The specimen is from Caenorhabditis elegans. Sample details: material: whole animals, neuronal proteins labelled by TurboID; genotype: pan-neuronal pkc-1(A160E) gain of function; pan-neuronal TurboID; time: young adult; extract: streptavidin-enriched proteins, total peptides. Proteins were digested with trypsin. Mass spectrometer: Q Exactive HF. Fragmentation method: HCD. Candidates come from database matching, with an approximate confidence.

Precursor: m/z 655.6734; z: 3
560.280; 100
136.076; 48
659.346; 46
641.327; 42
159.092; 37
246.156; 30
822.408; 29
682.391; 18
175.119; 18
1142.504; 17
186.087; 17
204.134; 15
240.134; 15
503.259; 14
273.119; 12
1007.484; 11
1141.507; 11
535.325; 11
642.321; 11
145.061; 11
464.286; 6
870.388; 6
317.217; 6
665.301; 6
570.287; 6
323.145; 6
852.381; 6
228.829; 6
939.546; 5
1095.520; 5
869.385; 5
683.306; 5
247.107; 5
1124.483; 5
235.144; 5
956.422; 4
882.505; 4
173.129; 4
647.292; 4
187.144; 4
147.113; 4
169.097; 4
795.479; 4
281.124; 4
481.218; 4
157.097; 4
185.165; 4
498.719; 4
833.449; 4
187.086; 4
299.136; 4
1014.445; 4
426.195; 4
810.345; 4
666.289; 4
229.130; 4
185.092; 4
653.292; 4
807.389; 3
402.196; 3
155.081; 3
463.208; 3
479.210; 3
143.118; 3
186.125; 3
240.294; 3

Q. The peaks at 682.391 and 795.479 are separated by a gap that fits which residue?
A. The residue matching the gap of 113.088 is leucine or isoleucine (L/I), residue mass 113.084.

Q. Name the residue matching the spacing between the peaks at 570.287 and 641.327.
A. A difference of 71.040 is observed; it matches alanine (A), residue mass 71.037.

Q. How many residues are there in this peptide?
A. 20 residues in total.

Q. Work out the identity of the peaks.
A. b7 (641.327), y6 (682.391), y2 (204.134), y5 (535.325), b14++ (642.321), y4 (464.286), y3 (317.217), b6 (570.287), y9 (939.546), y8 (882.505), y1 (147.113), y7 (795.479), b9-H2O (807.389), b4 (402.196), y2-H2O (186.125)

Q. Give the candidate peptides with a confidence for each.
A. KSDAPAAPSNSGSLFAFLGK
Match confidence: 99%
Further peaks fit a co-eluting peptide: NAHSATTWSGQYVGGAEAR, charge 3, m/z 654.97; its peaks: y1 (175.119), b2 (186.087), y2 (246.156), b3 (323.145), b5 (481.218), y5 (503.259), y6 (560.280), y7 (659.346), b7 (683.306), y8 (822.408), b8 (869.385), b9 (956.422), y10 (1007.484), b11 (1141.507)